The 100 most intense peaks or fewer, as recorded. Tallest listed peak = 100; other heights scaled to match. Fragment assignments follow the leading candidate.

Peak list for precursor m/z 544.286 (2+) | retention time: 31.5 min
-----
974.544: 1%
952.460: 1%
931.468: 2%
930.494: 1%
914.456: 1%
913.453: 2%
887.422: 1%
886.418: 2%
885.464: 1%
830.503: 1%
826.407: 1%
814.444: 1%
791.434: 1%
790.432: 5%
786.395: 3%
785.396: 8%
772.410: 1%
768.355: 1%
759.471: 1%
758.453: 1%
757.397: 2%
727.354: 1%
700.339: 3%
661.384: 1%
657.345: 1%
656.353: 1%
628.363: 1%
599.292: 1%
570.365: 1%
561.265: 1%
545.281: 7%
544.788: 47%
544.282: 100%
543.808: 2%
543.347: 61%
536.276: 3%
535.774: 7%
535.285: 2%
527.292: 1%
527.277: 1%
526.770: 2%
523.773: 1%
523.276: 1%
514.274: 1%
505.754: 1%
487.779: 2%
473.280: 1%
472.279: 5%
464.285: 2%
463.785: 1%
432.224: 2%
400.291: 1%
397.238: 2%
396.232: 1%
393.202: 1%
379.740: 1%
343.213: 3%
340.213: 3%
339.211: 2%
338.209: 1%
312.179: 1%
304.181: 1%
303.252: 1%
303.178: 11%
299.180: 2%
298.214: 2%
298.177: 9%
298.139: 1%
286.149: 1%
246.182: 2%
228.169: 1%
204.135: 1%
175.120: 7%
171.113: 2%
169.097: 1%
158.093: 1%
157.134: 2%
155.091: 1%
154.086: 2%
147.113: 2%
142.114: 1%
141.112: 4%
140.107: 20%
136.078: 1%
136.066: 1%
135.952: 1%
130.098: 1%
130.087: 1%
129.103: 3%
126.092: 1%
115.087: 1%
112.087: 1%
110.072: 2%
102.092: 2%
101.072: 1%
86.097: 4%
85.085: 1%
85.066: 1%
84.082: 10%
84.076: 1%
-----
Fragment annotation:
- 101.072: Imm-Q
- 112.087: Imm-R-NH3
- 157.134: a1
- 158.093: y1-NH3
- 175.120: y1
- 286.149: y2-NH3
- 303.178: y2
- 304.181: y2 13C
- 343.213: a2
- 393.202: b5^2
- 432.224: y3
- 535.285: precursor-H2O^2
- 535.774: precursor-NH3^2
- 536.276: precursor-NH3^2 13C
- 561.265: y4
- 628.363: a4
- 656.353: b4
- 700.339: y5-NH3
- 757.397: a5
- 785.396: b5
- 786.395: b5 13C
- 885.464: a6
- 886.418: y6-NH3
- 887.422: y6-NH3 13C
- 913.453: b6
- 914.456: b6 13C
Proposed peptide: K(prop)WREEQR
Reliability: highly likely
Theoretical neutral mass: 1086.5570 Da | Bond coverage: 4 of 6 | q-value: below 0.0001 | Neutral mass: 1086.557 Da | Residues whose order the peaks leave open: K1-R3

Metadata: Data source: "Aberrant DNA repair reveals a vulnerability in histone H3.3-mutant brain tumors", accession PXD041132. Species sampled: Homo sapiens. Experimental condition: strain: U2OS; material: cells (histone gel bands from total extract). The digestion used trypsin. The peptide ions were fragmented by HCD; the mass spectrometer was Q Exactive HF.